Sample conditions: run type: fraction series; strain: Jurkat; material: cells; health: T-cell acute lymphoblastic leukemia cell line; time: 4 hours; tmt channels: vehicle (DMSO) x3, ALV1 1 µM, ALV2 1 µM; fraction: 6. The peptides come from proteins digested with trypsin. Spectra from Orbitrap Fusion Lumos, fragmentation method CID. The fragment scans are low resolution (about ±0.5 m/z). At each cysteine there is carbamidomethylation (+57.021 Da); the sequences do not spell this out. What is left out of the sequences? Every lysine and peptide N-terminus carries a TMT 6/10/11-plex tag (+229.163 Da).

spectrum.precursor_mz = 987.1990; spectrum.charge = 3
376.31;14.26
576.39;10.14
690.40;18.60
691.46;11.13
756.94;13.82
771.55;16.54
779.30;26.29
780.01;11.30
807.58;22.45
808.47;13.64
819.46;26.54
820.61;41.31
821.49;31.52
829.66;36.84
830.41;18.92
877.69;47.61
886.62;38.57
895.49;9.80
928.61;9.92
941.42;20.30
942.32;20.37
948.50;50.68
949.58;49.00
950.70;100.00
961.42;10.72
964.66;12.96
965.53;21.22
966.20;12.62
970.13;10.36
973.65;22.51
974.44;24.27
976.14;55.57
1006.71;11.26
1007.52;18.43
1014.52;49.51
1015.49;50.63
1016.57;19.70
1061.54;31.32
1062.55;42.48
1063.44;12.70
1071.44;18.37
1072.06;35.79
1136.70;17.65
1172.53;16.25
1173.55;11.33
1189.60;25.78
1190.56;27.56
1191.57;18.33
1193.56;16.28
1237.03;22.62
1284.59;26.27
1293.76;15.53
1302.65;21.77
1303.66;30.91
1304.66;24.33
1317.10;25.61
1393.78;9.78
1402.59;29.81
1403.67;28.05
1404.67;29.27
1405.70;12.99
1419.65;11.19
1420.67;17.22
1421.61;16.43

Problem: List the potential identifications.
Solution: {"VTVQELDGSFNHTLQIEENSLK": "secure"}

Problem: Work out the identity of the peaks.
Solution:
376.31 → y1
576.39 → y3
690.40 → y4
819.46 → y5
948.50 → y6
1061.54 → y7
1189.60 → y8
1302.65 → y9
973.65 → y15^2
1014.52 → b7
1419.65 → b11
829.66 → b13^2
1006.71 → b16^2
964.66 → y15-H2O^2
820.61 → b13-H2O^2
1071.44 → b8 or b17^2

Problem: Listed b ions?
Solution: b7, b11, b13 and b16.

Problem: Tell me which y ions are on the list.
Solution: y1, y3, y4, y5, y6, y7, y8, y9 and y15.

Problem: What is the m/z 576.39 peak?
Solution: The ion y3 accounts for m/z 576.39: the last 3 residues (SLK), charge 1+.